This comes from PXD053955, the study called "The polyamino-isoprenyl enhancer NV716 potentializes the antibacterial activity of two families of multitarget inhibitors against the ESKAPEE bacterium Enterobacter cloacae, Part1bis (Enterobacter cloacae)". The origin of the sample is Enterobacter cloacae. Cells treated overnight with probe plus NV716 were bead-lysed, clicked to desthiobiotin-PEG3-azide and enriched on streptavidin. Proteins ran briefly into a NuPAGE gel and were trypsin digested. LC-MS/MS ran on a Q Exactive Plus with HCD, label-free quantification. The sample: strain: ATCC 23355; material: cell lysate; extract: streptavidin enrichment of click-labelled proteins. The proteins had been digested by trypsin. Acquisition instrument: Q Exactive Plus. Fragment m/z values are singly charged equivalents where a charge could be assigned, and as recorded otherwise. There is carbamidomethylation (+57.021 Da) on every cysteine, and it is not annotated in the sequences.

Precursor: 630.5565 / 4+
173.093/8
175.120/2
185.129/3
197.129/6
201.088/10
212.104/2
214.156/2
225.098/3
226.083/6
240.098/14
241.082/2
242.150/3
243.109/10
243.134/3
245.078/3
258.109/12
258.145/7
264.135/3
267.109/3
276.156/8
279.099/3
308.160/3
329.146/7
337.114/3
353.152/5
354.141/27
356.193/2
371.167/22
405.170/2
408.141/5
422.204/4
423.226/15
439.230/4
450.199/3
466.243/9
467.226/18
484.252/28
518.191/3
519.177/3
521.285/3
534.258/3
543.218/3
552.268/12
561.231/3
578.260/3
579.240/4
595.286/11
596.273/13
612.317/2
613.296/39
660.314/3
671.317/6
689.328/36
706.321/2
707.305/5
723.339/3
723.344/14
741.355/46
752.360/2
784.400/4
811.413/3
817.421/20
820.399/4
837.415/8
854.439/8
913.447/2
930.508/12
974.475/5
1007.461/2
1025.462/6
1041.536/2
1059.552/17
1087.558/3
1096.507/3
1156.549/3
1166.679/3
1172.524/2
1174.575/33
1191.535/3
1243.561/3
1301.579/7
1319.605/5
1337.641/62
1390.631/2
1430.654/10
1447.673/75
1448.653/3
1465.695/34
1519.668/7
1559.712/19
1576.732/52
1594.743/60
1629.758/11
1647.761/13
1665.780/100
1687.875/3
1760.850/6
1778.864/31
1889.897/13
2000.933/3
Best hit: QNQLEQLAEQYDELKHEFEK
Reliability: confident
Modifications: none | Chemical formula: C110H167N29O39 | Theoretical neutral mass: 2518.1976 Da | Mass error: -0.3 ppm | Matched intensity: 77% | Cleavages seen: 17 of 19 | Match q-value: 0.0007
Identified fragments: internal AE-CO 173.093, internal LA 185.129, internal AE 201.088, internal QL-CO 214.156, b2-H2O 225.098, b2-NH3 226.083, internal EQ-H2O 240.098, internal QL 242.150, b2 243.109, internal LE 243.134, internal DE 245.078, internal EQ 258.109, y2-H2O 258.145, internal HE 267.109, y2 276.156, internal YD 279.099, internal AEQ 329.146, b3-NH3 354.141, internal NQL 356.193, b3 371.167, internal YDE 408.141, y3 423.226, b4-H2O 466.243, b4-NH3 467.226, b4 484.252, y4-H2O 534.258, internal HEFE 543.218, y4 552.268, b5-H2O 595.286, b5-NH3 596.273, b5 613.296, y10-H2O^2 660.314, y5-H2O 671.317, y5 689.328, b6-H2O 723.344, b6 741.355, y6 817.421, b7-NH3 837.415, b7 854.439, y7 930.508, y8-H2O 1041.536, y8 1059.552, y9 1174.575, y10 1337.641, y11 1465.695, y12-H2O 1576.732, y12 1594.743, y13-H2O 1647.761, y13 1665.780, y14-H2O 1760.850, y14 1778.864, y15-NH3 1889.897